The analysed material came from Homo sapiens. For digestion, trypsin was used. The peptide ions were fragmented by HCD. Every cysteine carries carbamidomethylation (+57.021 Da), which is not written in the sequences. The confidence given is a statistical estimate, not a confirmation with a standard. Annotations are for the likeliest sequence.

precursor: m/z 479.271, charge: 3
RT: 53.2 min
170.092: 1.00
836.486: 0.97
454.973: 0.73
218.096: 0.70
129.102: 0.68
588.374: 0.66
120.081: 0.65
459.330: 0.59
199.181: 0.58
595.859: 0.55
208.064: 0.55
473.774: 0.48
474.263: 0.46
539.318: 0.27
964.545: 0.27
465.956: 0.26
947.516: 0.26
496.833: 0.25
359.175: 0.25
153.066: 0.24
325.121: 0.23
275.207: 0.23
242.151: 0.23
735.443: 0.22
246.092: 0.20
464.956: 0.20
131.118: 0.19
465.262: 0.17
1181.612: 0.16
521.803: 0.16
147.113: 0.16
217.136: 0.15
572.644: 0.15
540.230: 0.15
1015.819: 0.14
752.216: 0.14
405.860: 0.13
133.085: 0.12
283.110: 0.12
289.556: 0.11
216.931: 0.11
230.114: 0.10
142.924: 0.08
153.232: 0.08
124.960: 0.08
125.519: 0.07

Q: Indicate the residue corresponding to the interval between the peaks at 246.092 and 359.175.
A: The gap amounts to 113.083; the matching residue is leucine or isoleucine (L/I) at residue mass 113.084.

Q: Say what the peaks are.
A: 147.113 (y(1) +K), 275.207 (y(2) +K), 459.330 (y(4) +AI), 588.374 (y(5) +E), 735.443 (y(6) +F), 836.486 (y(7) +T), 964.545 (y(8) +Q), 539.318 (y(9)^2+ +L), 595.859 (y(10)^2+ +L), 246.092 (b(2) +NM), 359.175 (b(3) +L), 129.102 (y(1)-18), 947.516 (y(8)-17), 473.774 (y(8)-18^2+), 474.263 (y(8)-17^2+), 218.096 (a(2)), 230.114 (QT internal), 242.151 (LQ internal), 120.081 (immonium F)

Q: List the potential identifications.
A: NMLLQTFEAIKK [0.99]

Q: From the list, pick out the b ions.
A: b2 and b3.

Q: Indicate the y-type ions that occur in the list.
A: y1, y2, y4, y5, y6, y7, y8, y9 and y10.

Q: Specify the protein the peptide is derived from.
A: Coiled-coil domain-containing protein 172 (CCDC172, P0C7W6), residues 88 to 99.

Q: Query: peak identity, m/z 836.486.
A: The m/z 836.486 peak is y(7), meaning the last 7 residues (TFEAIKK), charge 1+.